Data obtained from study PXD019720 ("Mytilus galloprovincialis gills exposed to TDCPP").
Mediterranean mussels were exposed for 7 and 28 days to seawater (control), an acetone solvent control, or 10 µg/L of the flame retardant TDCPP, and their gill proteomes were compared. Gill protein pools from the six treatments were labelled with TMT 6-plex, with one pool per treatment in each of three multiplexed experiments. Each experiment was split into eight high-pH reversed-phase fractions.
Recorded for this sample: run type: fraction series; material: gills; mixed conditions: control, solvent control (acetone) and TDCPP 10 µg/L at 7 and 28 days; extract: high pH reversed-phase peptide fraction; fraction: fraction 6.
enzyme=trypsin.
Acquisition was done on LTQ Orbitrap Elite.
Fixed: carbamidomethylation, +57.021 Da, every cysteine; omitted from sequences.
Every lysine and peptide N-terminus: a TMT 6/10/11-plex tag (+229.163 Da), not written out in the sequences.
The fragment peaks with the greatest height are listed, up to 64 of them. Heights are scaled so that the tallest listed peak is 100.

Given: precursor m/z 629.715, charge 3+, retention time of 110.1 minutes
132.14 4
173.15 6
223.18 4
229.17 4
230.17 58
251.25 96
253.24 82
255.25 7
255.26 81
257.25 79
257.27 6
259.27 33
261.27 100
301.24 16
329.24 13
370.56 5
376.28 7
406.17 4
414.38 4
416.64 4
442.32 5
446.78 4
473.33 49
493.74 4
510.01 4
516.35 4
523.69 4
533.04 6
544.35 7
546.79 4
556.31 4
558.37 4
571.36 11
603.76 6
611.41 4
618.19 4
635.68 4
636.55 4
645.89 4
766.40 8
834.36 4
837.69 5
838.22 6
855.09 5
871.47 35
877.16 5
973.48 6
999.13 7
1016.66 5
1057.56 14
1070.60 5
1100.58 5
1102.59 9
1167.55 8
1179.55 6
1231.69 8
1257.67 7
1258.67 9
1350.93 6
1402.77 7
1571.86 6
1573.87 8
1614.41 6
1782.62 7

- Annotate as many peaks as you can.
  376.28 y1 +K; 473.33 y2 +P; 1016.66 y4 +WK; 329.24 b1 +V; 442.32 b2 +L; 571.36 b3 +E; 871.47 b6 +QGD; 1057.56 b7 +W; 301.24 a1; 230.17 intact tag

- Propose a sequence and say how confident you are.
  VLEQGDWKPK, confident

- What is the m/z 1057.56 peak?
  Peak m/z 1057.56 -> b7: the first 7 residues (VLEQGDW), charge 1+.

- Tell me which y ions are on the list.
  y1, y2 and y4.

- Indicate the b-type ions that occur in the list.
  b1, b2, b3, b6 and b7.